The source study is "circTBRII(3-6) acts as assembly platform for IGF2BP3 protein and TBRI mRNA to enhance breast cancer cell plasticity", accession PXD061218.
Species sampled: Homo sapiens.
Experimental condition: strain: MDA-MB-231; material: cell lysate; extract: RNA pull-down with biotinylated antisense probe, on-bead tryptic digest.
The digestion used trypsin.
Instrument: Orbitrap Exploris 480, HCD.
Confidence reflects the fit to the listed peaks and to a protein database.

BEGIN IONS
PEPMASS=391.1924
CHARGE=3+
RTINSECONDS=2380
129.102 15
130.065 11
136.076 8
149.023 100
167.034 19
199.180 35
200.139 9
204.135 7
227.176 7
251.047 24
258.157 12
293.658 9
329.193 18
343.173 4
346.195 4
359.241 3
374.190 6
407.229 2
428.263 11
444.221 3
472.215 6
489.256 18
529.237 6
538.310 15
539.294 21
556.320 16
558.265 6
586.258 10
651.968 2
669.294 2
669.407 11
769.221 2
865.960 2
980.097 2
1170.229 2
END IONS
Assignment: RDAEGGPGAWR, probability 0.90
Modified residues: none
Theoretical neutral mass: 1170.5530 Da
Precursor error: +2.0 ppm
Explained intensity: 14%
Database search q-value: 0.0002
Protein's organism: Homo sapiens
Order not fixed by the main ion series: R1-A3, G8-R11
Fragment annotation: 293.658 y5^2; 343.173 b3; 444.221 a4; 472.215 b4; 489.256 y4; 529.237 b5; 558.265 a6; 586.258 b6